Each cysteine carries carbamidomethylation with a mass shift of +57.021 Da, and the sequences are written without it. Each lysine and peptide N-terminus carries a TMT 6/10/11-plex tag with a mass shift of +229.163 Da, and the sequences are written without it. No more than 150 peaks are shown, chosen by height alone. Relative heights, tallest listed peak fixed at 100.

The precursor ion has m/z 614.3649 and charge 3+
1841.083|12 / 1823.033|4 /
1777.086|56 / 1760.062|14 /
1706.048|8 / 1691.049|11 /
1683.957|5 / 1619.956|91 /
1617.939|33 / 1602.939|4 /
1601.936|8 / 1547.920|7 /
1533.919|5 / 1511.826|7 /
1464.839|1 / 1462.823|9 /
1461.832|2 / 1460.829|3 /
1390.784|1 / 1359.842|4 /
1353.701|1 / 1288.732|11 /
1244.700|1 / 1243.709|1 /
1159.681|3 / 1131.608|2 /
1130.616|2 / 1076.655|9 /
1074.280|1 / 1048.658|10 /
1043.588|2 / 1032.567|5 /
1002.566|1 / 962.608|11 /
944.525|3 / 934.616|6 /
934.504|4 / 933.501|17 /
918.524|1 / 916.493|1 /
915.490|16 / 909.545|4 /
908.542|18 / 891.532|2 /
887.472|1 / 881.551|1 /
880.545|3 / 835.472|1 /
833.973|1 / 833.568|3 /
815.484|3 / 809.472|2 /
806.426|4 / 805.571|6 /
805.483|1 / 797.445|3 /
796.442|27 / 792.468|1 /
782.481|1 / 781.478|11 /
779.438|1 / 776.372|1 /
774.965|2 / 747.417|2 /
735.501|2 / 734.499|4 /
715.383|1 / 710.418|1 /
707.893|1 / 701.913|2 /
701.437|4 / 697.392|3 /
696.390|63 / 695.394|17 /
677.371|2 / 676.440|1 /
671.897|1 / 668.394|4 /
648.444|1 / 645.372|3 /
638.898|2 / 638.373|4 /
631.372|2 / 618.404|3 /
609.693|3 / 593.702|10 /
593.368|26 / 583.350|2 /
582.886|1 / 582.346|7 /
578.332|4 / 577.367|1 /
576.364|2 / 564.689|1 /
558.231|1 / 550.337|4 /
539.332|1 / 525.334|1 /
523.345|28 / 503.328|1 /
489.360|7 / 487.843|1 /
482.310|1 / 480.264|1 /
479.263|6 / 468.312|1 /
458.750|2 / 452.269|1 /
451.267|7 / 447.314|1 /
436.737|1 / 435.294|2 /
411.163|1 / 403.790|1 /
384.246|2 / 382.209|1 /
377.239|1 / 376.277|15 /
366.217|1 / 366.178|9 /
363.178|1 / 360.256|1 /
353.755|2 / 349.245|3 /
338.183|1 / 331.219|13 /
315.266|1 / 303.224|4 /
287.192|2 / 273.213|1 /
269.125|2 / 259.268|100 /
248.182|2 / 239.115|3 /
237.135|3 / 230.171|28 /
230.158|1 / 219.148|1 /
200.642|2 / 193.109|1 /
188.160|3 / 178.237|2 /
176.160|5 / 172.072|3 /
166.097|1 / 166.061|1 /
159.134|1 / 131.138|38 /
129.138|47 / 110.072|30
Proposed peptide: FKVENM(ox)EIK
P(correct): 0.90
Mods: oxidation on M6; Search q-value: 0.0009; Source protein: Uncharacterized RNA methyltransferase YfjO (yfjO, O31545); Position in protein: 119-127; Protein's organism: Bacillus subtilis
Matched peaks:
- 129.138: tag reporter
- 131.138: tag reporter
- 230.171: intact tag
- 349.245: a1
- 376.277: y1
- 377.239: b1
- 489.360: y2
- 618.404: y3
- 701.437: y4-CH4SO
- 734.499: b2
- 735.501: b2 M+1
- 805.571: a3
- 815.484: y5-CH4SO
- 833.568: b3
- 934.616: a4
- 944.525: y6-CH4SO
- 962.608: b4
- 1048.658: a5
- 1076.655: b5
- 1288.732: b7-CH4SO
- 1841.083: prec

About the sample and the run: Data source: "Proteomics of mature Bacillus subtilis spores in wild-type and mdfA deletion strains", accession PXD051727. Organism(s): Bacillus subtilis PY79. Conditions of this sample: strain: PY79; material: mature spores; extract: high pH reversed-phase peptide fraction; fraction: 5. The peptides come from proteins digested with trypsin. MS instrument: Orbitrap Fusion.